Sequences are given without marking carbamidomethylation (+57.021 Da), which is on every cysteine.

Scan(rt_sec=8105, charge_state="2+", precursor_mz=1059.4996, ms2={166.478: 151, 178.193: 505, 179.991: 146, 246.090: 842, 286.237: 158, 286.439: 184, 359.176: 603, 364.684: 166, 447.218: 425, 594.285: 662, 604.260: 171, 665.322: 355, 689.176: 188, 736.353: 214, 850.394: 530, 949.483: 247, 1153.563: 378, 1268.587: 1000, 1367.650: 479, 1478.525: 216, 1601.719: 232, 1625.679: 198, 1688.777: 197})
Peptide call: MNLASSFVN[+0.9840]GFVNAAFGQDK
Confidence: 99%
PTMs: deamidation on N9
Chemical formula: C94H140N24O30S
Precursor error: -2.0 ppm
Explained intensity: 72%
Cleavages seen: 11 of 19
Source protein: 26S proteasome non-ATPase regulatory subunit 2 (PSMD2, Q13200)
Position in protein: 370-389
Order not fixed by the main ion series: M1-N2, S5-F7, V8-N9, G10-F11, G17-K20
Fragment ions: b(2) = 246.090, b(3) = 359.176, y(4) = 447.218, y(5) = 594.285, y(6) = 665.322, y(7) = 736.353, y(8) = 850.394, y(9) = 949.483, y(11) = 1153.563, b(12) = 1268.587, y(13) = 1367.650, y(16) = 1688.777

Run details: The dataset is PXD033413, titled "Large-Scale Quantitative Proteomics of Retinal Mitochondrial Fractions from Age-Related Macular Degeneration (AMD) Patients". Sample organism: Homo sapiens. Sample details: material: retinal pigment epithelium, organelle-enriched fraction; clinical group: early AMD (Minnesota Grading System stage 2). The peptides result from digestion with trypsin. Instrument used: Orbitrap Fusion Lumos.